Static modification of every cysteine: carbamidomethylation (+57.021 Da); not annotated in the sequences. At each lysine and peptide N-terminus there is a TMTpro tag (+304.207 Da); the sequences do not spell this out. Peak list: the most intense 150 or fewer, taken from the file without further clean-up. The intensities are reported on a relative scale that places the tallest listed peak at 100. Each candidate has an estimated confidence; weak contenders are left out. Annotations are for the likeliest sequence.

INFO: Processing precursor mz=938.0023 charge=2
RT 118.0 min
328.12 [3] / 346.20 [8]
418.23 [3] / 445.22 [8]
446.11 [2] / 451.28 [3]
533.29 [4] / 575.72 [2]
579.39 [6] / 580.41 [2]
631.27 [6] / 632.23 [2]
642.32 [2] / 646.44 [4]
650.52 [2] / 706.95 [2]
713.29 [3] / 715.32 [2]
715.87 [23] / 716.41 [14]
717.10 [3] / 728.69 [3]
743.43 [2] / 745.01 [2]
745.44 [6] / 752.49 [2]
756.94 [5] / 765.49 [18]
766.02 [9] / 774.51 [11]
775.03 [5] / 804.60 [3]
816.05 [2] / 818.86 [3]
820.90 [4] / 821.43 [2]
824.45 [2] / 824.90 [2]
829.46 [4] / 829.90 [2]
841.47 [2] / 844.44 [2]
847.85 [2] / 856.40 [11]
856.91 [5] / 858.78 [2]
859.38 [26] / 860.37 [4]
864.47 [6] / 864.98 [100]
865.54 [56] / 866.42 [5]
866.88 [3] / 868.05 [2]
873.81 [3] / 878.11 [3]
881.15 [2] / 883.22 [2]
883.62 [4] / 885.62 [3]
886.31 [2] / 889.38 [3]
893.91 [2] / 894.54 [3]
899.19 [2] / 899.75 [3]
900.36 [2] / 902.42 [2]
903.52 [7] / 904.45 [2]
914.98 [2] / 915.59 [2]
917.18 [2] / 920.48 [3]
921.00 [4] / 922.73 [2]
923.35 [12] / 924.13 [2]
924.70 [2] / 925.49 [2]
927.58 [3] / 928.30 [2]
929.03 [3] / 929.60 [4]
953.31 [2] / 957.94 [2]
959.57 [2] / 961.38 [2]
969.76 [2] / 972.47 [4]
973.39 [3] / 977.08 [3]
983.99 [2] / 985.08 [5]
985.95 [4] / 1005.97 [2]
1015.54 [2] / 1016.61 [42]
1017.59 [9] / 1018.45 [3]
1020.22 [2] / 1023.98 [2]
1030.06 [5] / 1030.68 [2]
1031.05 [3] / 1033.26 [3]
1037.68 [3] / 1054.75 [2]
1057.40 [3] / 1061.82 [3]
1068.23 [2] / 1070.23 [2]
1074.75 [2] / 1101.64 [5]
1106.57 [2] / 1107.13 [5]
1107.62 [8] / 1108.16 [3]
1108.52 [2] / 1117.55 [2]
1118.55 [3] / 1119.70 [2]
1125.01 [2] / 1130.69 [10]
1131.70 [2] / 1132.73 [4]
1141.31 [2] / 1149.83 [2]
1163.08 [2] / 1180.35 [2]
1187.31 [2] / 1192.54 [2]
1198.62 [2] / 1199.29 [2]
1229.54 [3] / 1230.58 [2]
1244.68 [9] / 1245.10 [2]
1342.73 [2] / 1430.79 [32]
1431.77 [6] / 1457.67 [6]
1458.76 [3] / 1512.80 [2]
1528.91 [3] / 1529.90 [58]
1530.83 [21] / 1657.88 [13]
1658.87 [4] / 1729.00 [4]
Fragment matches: 346.20 [y3] | 445.22 [y4] | 631.27 [y5] | 745.44 [y6] | 859.38 [y7] | 972.47 [y8] | 1101.64 [y9] | 1229.54 [y10] | 1342.73 [y11] | 1457.67 [y12] | 418.23 [b1] | 533.29 [b2] | 646.44 [b3] | 774.51 [b4] | 903.52 [b5] | 1016.61 [b6] | 1130.69 [b7] | 1244.68 [b8] | 1430.79 [b9] | 1529.90 [b10] | 1657.88 [b11] | 1729.00 [b12] | 885.62 [b5-18] | 1512.80 [b10-17] | 446.11 [y4 iso1] | 632.23 [y5 iso1] | 860.37 [y7 iso1] | 904.45 [b5 iso1] | 1017.59 [b6 iso1] | 1131.70 [b7 iso1] | 1230.58 [y10 iso1] | 1431.77 [b9 iso1] | 1458.76 [y12 iso1] | 1530.83 [b10 iso1] | 1658.87 [b11 iso1]
Match: LDLQEINNWVQAQ
Estimated confidence: 0.99
Modified residues: only the fixed ones
Elemental formula: C77[13C]7H132N20[15N]2O26
Monoisotopic mass: 1873.9859 Da
Precursor mass error: +2.2 ppm
Share of listed intensity explained: 39%
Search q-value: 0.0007
Observed mass: 1873.990 Da
Peptide ends: one end was not made by the enzyme

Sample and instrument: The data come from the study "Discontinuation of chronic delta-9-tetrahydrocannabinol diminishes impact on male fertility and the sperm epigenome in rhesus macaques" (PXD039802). The sample derives from Macaca mulatta. Experimental condition: run type: fraction series; material: seminal fluid; mixed conditions: pre-THC, moderate THC, heavy THC and post-discontinuation samples plus pooled reference. The sample was digested using trypsin. Instrument for these spectra: Orbitrap Fusion. MS2 resolution: low (0.5 m/z tolerance).